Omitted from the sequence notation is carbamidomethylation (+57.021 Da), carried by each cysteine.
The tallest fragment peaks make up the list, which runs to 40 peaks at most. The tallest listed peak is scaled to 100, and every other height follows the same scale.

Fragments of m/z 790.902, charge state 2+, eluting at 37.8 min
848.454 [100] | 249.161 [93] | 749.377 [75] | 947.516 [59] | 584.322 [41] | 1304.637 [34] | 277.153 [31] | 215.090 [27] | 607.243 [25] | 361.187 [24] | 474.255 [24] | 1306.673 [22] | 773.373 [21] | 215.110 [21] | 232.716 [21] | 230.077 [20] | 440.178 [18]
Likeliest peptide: YIDNQVVSTK(lac)GER, 0.40
Neutral mass: 1579.789 Da
Labelled peaks: 361.19 is y3 +GER, 749.38 is y6 +STK(lac), 848.45 is y7 +V, 947.52 is y8 +V, 474.26 is y8 2+, 1304.64 is y11 +DNQ, 277.15 is b2 +YI, 249.16 is a2, 230.08 is internal DN

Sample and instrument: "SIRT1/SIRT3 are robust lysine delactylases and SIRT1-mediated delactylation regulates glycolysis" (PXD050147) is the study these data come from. The sample was prepared from Homo sapiens. The digest was prepared with trypsin. Acquisition details: instrument Q Exactive HF, fragmentation HCD.